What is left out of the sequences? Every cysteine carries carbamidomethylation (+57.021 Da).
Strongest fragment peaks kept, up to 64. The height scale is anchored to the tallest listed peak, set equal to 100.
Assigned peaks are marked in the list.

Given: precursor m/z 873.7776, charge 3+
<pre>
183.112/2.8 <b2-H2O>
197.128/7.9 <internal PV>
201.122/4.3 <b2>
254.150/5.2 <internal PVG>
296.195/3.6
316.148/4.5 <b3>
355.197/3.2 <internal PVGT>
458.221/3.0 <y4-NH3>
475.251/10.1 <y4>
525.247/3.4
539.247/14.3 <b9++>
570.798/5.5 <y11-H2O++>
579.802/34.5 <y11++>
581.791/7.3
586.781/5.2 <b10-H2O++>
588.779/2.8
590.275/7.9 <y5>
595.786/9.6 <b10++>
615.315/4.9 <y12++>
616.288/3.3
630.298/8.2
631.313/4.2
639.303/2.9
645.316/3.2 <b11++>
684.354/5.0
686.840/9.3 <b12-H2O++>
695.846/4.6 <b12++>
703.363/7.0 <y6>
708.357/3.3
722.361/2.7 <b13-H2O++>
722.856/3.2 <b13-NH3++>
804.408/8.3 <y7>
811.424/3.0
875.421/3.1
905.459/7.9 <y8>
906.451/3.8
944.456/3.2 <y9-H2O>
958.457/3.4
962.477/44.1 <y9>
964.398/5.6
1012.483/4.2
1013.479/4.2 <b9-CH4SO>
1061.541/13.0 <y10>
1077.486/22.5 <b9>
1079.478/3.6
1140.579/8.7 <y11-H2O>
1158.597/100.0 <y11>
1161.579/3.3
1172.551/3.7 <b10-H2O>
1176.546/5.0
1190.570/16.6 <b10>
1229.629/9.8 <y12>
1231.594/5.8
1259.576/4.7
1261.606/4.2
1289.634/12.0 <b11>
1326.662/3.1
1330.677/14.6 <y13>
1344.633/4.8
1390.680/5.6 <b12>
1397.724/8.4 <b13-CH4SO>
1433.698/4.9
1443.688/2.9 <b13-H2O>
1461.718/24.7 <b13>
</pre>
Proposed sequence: ISDVM[Oxidation]TREELVTAPVGTTLDQAEK
ID confidence: 0.99
Explained intensity: 81%; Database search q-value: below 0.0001; Protein match: Inosine-5'-monophosphate dehydrogenase (guaB, A0ABM5M3C1); Residues: 153-176; Measured neutral mass: 2618.311 Da

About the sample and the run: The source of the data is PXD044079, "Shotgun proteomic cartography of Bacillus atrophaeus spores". Sample species: Bacillus atrophaeus ATCC 9372. Sample details: strain: ATCC 9372; material: spores; extract: SDS-PAGE single band, trypsin digest. Cleaved with trypsin. Analysis was carried out on Q Exactive HF.